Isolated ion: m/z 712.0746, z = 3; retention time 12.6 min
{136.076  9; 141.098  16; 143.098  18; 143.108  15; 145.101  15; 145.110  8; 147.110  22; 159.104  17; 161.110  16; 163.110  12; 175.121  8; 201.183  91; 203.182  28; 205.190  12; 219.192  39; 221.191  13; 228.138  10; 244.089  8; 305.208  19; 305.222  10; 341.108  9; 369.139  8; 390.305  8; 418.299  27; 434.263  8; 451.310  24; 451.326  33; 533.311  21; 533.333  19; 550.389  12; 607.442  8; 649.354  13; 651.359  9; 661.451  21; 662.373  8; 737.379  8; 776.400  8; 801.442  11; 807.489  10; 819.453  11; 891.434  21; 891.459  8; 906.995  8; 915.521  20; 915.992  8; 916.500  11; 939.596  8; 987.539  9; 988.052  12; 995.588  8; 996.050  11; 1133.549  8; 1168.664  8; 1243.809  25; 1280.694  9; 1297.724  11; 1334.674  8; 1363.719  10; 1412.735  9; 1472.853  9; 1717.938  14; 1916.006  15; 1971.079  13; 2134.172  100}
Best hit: [+304.2054]-IDENDQNLARPLK[+304.2054] (0.99)
Error: +0.8 ppm | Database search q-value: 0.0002 | Organism: Arachis hypogaea | Measured neutral mass: 2133.202 Da | Order not fixed by the main ion series: Q6-N7, L8-R10, P11-L12
Fragment assignments:
a1+: 390.305
b1+: 418.299
y1+: 451.326
b2+: 533.333
y3+: 661.451
b3+: 662.373
b10++: 737.379
b4+: 776.400
y11++: 801.442
b5+: 891.434
b7+: 1133.549
y10+: 1472.853

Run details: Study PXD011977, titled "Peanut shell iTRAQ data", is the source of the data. Species of origin: Arachis hypogaea. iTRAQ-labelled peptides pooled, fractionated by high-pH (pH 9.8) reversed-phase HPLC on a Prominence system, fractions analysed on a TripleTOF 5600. The sample: run type: fraction series; material: shell; extract: high-pH reversed-phase peptide fraction; itraq channels: mixed treatment conditions. Enzyme: trypsin. The experiment used TripleTOF 5600 as its mass spectrometer.